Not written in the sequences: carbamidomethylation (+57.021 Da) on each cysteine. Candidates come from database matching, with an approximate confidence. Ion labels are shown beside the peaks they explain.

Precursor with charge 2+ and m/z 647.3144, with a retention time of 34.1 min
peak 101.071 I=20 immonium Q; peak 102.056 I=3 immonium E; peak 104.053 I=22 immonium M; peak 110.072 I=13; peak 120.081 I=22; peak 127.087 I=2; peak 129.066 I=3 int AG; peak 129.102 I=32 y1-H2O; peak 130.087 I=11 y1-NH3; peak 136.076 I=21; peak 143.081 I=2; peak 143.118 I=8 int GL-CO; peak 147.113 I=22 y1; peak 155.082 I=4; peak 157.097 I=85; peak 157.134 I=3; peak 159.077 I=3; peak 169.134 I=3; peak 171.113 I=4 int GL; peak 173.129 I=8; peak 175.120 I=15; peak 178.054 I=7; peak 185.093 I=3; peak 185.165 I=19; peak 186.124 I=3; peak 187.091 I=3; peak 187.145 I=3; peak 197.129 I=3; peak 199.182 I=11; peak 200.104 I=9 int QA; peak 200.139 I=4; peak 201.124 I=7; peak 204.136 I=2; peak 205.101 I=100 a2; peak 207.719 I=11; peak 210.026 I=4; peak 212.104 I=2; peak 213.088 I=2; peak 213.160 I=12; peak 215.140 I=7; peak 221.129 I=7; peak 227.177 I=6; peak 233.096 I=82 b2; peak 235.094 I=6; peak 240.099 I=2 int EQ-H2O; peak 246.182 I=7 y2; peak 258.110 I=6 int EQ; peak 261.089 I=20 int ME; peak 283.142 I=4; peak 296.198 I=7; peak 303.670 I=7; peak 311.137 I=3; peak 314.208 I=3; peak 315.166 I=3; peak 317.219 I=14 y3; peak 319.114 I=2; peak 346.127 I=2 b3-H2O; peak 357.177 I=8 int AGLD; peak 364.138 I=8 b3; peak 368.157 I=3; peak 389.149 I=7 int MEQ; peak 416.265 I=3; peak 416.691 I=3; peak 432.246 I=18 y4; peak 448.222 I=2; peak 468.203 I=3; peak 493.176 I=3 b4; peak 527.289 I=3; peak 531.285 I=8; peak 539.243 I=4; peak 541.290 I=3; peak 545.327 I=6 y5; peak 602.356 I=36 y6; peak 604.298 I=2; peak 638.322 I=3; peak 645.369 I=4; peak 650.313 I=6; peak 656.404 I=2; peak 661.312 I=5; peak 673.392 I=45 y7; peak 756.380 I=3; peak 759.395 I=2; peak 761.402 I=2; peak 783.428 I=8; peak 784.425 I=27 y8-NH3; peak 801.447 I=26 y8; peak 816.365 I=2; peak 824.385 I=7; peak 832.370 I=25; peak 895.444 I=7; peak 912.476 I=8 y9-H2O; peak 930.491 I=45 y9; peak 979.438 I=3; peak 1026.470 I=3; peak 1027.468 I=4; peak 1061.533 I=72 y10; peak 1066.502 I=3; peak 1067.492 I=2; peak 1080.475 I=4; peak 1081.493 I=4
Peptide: TMMEQAGLDAVK
Certainty: very strong
Competing matches: none
Molecular formula: C53H92N14O19S2
Precursor error: +2.9 ppm
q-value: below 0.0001

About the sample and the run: In terms of species, the sample is from Burkholderia sp. H5.7(2011). The protease used was trypsin. Note that the instrument was Q Exactive.